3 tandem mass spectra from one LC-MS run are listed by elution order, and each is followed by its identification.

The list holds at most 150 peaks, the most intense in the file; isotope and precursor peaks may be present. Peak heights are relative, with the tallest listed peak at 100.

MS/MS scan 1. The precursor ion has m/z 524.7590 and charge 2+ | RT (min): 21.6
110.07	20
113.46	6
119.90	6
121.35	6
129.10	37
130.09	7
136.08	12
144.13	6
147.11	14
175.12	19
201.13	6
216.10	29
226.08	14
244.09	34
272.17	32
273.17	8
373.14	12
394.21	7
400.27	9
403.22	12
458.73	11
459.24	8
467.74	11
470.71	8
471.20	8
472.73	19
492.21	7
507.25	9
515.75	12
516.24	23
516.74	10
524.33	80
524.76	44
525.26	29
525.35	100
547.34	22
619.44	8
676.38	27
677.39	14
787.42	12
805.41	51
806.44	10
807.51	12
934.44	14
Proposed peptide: NEEEFKPR [99%]
Matched intensity: 53%; Bonds covered: 7 of 7; Precursor neutral mass: 1047.503 Da
Peaks accounted for:
m/z 175.12: y1
m/z 216.10: a2
m/z 226.08: b2-H2O
m/z 244.09: b2
m/z 272.17: y2
m/z 273.17: y2 isotope
m/z 373.14: b3
m/z 394.21: y6-H2O++
m/z 400.27: y3
m/z 403.22: y6++
m/z 458.73: y7-H2O++
m/z 459.24: y7-H2O++ isotope
m/z 467.74: y7++
m/z 515.75: p-H2O++
m/z 516.24: p-NH3++
m/z 516.74: p-NH3++ isotope
m/z 524.76: p++
m/z 525.26: p++ isotope
m/z 547.34: y4
m/z 676.38: y5
m/z 677.39: y5 isotope
m/z 787.42: y6-H2O
m/z 805.41: y6

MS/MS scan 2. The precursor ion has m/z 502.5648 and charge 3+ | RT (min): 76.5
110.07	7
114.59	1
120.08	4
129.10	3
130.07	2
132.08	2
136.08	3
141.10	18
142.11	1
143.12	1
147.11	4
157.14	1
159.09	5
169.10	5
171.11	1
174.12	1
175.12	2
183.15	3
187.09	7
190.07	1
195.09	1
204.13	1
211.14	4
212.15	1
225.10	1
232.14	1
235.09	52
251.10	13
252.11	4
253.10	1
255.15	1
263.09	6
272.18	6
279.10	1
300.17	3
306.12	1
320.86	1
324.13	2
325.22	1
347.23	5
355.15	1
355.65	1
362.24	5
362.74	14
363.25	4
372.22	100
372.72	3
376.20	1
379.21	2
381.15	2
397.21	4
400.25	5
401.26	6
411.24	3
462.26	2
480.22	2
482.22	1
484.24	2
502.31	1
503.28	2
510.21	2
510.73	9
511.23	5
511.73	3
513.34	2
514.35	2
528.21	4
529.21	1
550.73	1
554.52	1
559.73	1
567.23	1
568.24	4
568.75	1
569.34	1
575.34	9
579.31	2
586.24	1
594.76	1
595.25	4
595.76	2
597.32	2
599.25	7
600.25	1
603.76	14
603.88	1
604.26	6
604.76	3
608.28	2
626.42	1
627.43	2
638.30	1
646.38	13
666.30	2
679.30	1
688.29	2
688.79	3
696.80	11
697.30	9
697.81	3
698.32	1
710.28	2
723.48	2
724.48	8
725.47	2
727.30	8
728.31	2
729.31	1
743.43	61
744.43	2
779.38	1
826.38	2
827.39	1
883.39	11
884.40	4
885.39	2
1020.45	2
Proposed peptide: LWADHGVQAC[Methylthio]FGR [99%]
Matched intensity: 27%; Bonds covered: 12 of 12; Precursor neutral mass: 1504.673 Da
Peaks accounted for:
m/z 110.07: imm(H)
m/z 120.08: imm(F)
m/z 159.09: imm(W)
m/z 175.12: y1
m/z 232.14: y2
m/z 272.18: a2
m/z 300.17: b2
m/z 324.13: int. ADH
m/z 379.21: y3
m/z 510.21: int. WADH
m/z 510.73: y9++
m/z 511.23: y9++ isotope
m/z 511.73: y9++ 2nd isotope
m/z 528.21: y4
m/z 529.21: y4 isotope
m/z 559.73: y10-NH3++
m/z 568.24: y10++
m/z 568.75: y10++ isotope
m/z 594.76: y11-H2O++
m/z 595.25: y11-NH3++
m/z 599.25: y5
m/z 600.25: y5 isotope
m/z 603.76: y11++
m/z 604.26: y11++ isotope
m/z 604.76: y11++ 2nd isotope
m/z 666.30: b12++
m/z 688.29: y12-NH3++
m/z 696.80: y12++
m/z 697.30: y12++ isotope
m/z 697.81: y12++ 2nd isotope
m/z 710.28: y6-NH3
m/z 727.30: y6
m/z 728.31: y6 isotope
m/z 729.31: y6 2nd isotope
m/z 779.38: b7
m/z 826.38: y7
m/z 827.39: y7 isotope
m/z 883.39: y8
m/z 1020.45: y9
Apparently also in the isolation window: DYPLIPVGK/2 at m/z 501.29, with y1 147.11, y2 204.13, b2 279.10, y4 400.25, y5 513.34, y6 626.42, y7 723.48

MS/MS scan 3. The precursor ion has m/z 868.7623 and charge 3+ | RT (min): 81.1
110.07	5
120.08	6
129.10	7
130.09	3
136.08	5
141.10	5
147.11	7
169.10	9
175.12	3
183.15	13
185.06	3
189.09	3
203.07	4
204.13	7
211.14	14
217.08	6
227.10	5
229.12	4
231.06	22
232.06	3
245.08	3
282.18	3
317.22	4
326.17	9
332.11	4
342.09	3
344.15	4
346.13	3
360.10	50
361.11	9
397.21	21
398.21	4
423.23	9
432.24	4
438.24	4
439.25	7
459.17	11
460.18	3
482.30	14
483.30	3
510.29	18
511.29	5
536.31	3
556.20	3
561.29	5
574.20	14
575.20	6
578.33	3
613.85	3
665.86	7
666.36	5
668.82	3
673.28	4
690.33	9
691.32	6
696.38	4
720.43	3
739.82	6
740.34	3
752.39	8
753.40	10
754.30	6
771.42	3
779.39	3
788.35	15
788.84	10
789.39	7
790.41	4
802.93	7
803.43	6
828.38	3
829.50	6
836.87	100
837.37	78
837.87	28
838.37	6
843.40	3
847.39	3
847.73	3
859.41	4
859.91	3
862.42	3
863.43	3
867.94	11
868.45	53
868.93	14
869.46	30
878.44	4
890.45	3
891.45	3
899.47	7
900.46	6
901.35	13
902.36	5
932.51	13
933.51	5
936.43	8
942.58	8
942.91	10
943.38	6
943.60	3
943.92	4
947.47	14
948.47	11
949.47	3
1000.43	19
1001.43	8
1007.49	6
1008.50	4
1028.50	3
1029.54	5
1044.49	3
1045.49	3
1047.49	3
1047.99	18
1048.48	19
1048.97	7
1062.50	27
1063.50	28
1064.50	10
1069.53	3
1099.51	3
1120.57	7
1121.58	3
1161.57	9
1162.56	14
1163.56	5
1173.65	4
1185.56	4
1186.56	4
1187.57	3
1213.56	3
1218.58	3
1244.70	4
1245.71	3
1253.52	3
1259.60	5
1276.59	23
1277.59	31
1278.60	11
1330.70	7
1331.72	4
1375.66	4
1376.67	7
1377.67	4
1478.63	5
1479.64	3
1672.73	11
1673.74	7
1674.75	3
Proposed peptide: APLDIPIPDPPPKDDEMETEQEK [90%]
Matched intensity: 35%; Bonds covered: 9 of 22; Precursor neutral mass: 2603.265 Da
Peaks accounted for:
m/z 129.10: y1-H2O
m/z 130.09: y1-NH3
m/z 141.10: a2
m/z 147.11: y1
m/z 169.10: b2
m/z 282.18: b3
m/z 326.17: int. PLD
m/z 397.21: b4
m/z 398.21: b4 isotope
m/z 423.23: int. PIPD
m/z 438.24: int. PPKD
m/z 439.25: int. PLDI
m/z 482.30: a5
m/z 483.30: a5 isotope
m/z 510.29: b5
m/z 511.29: b5 isotope
m/z 536.31: int. PLDIP
m/z 720.43: b7
m/z 739.82: y12++
m/z 788.35: y13++
m/z 788.84: y13++ isotope
m/z 836.87: y14++
m/z 837.37: y14++ isotope
m/z 837.87: y14++ 2nd isotope
m/z 838.37: y14++ 3rd isotope
m/z 932.51: b9
m/z 933.51: b9 isotope
m/z 1047.99: y18++
m/z 1048.48: y18++ isotope
m/z 1218.58: y21++
m/z 1478.63: y12
m/z 1672.73: y14
m/z 1673.74: y14 isotope
m/z 1674.75: y14 2nd isotope
Apparently also in the isolation window: DDEVDVDGTVEEDLGK/2 at m/z 867.88, with y2 204.13, b2 231.06, y3 317.22, b3 360.10, y4 432.24, b4 459.17, y5 561.29, b5 574.20, y6 690.33, y8 890.45, y9 947.47, y10 1062.50, y11 1161.57, y12 1276.59, y13 1375.66

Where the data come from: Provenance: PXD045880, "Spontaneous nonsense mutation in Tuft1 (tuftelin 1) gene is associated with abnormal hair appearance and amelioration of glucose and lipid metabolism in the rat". Species: Rattus norvegicus. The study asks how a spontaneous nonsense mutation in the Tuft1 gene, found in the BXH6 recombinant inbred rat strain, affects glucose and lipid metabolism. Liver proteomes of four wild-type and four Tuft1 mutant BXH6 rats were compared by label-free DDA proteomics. Experimental condition: strain: BXH6 recombinant inbred; material: liver; genotype: Tuft1 nonsense mutant. The proteins were cleaved with trypsin. Tandem mass spectra were obtained on Orbitrap Exploris 480 by means of HCD fragmentation.